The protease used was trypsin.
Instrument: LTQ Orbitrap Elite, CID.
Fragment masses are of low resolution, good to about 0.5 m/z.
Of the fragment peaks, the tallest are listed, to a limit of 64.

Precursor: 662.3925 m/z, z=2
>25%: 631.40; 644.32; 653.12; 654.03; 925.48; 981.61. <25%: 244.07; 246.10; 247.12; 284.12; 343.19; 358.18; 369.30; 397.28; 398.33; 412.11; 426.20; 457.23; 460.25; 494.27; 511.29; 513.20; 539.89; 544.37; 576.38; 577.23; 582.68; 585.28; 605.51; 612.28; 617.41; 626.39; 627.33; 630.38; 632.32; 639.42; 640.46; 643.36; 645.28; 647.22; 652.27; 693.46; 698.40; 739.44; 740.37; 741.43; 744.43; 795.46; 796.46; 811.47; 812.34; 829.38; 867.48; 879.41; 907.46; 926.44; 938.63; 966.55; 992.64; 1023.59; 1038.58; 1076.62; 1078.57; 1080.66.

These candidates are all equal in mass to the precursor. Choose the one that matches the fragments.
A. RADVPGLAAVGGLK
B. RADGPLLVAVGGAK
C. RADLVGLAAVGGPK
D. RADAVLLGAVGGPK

D; RADAVLLGAVGGPK. Counting the matched b and y ions gives 4 for A, 5 for B, 12 for C and 17 for D.

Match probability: 99%
Peak labels: {"244.07": "y2", "284.12": "y3-NH3", "343.19": "b3", "358.18": "y4", "397.28": "b4-NH3", "457.23": "y5", "511.29": "y6-NH3", "513.20": "b5", "585.28": "y7", "626.39": "b6", "653.12": "precursor-H2O(2+)", "698.40": "y8", "739.44": "b7", "796.46": "b8", "811.47": "y9", "812.34": "y9 isotope", "867.48": "b9", "966.55": "b10", "981.61": "y11", "1023.59": "b11", "1078.57": "y12-H2O", "1080.66": "b12"}